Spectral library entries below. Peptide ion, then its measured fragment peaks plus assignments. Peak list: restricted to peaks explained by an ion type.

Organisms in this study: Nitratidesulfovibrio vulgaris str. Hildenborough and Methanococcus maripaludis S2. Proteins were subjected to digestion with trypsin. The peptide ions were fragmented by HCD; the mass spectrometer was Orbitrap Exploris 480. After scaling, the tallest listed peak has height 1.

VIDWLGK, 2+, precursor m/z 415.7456
(129.102 0.06) = y1-H2O,(130.087 0.02) = y1-NH3,(147.113 0.05) = y1,(159.092 0.10) = imm(W),(185.166 0.81) = a2,(186.125 0.04) = y2-H2O,(187.109 0.01) = y2-NH3,(204.135 0.34) = y2,(213.161 0.12) = b2,(229.120 0.02) = internal-ID
(274.120 0.08) = internal-DW-CO,(300.172 0.02) = internal-WL,(302.115 0.29) = internal-DW,(317.219 0.27) = y3,(328.190 0.02) = b3,(366.208 0.02) = y6(2+),(472.222 0.04) = internal-DWLG,(486.273 0.01) = y4-NH3,(503.299 0.25) = y4,(528.284 0.02) = internal-IDWL
(600.317 0.03) = y5-H2O,(618.327 1.00) = y5,(713.401 0.02) = y6-H2O,(731.411 0.49) = y6
Certainty: firm, 99%

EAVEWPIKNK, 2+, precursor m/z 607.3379
(102.056 0.12) = a1,(129.103 0.35) = y1-H2O,(130.087 0.14) = y1-NH3,(147.113 0.19) = y1,(159.092 0.20) = imm(W),(173.093 0.20) = a2,(183.077 0.14) = b2-H2O,(201.088 0.45) = b2,(211.145 0.07) = internal-PI,(229.119 0.16) = internal-VE
(261.157 0.14) = y2,(282.146 0.18) = b3-H2O,(300.158 0.15) = b3,(339.241 0.14) = internal-PIK,(389.252 0.20) = y3,(393.236 0.08) = y6(2+),(411.191 0.08) = b4-H2O,(429.200 0.11) = b4,(448.756 0.07) = y7-H2O(2+),(453.286 0.08) = internal-PIKN
(507.295 0.11) = y8(2+),(582.366 0.11) = y5-NH3,(597.268 0.09) = b5-H2O,(598.333 0.20) = precursor-H2O(2+),(599.390 1.00) = y5,(768.448 0.09) = y6-NH3,(785.470 0.52) = y6,(914.514 0.36) = y7,(1013.581 0.16) = y8
Certainty: firm, 99%